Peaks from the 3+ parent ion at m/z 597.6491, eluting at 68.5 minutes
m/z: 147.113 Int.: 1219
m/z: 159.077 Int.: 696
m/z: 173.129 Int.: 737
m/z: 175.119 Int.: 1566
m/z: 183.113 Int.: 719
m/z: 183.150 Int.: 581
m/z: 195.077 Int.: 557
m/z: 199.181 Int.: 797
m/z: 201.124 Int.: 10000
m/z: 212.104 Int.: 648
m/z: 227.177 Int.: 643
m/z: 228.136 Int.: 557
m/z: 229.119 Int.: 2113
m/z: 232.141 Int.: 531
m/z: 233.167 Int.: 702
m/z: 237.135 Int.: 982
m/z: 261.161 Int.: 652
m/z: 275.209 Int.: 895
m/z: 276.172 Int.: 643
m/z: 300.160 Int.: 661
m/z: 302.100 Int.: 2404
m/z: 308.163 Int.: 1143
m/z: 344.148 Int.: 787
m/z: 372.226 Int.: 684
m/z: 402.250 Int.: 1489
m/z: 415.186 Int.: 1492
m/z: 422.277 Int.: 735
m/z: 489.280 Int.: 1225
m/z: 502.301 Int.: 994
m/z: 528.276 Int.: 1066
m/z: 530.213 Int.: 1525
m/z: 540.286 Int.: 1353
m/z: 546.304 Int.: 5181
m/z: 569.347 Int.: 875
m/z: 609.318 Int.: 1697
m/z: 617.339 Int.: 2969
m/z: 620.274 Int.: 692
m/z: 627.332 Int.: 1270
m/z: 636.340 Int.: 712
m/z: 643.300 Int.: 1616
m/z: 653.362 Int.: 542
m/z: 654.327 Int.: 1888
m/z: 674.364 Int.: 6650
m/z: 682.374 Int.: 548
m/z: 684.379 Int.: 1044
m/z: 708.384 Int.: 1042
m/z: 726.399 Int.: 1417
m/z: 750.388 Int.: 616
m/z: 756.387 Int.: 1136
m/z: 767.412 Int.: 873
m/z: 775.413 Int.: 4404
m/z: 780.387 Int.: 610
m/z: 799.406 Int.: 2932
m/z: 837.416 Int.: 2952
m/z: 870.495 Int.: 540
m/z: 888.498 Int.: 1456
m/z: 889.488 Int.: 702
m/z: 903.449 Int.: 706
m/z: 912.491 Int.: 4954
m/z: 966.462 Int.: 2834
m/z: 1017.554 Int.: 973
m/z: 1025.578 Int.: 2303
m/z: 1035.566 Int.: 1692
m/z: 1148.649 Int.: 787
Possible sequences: {"DIN(deam)GEIIFLTGAGSGLGR": "98%"}
Elemental formula: C78H127N21O27; Mass error: +2.5 ppm; Intensity explained: 56%; Measured neutral mass: 1789.925 Da; Order not fixed by the main ion series: D1-I2, G4-E5, G15-L16
Assigned peaks: int. TG at 159.077 | y1 at 175.119 | int. II-28 at 199.181 | a2 at 201.124 | int. II at 227.177 | int. GLG at 228.136 | b2 at 229.119 | y2 at 232.141 | int. IF-28 at 233.167 | int. IF at 261.161 | int. GEI at 300.160 | int. N(deam)GE at 302.100 | b3 at 344.148 | y4 at 402.250 | int. IN(deam)GE at 415.186 | y5 at 489.280 | b5 at 530.213 | y6 at 546.304 | y7 at 617.339 | b6 at 643.300 | y8 at 674.364 | b7 at 756.387 | y9 at 775.413 | y10-18 at 870.495 | y10 at 888.498 | b8 at 903.449 | y11-18 at 1017.554 | y11 at 1035.566 | y12 at 1148.649

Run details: Recorded for this sample: organism: Pseudodiploria clivosa; material: coral nubbin (tissue with skeleton). Proteins were subjected to digestion with trypsin. Mass spectrometer used: Orbitrap Fusion Lumos.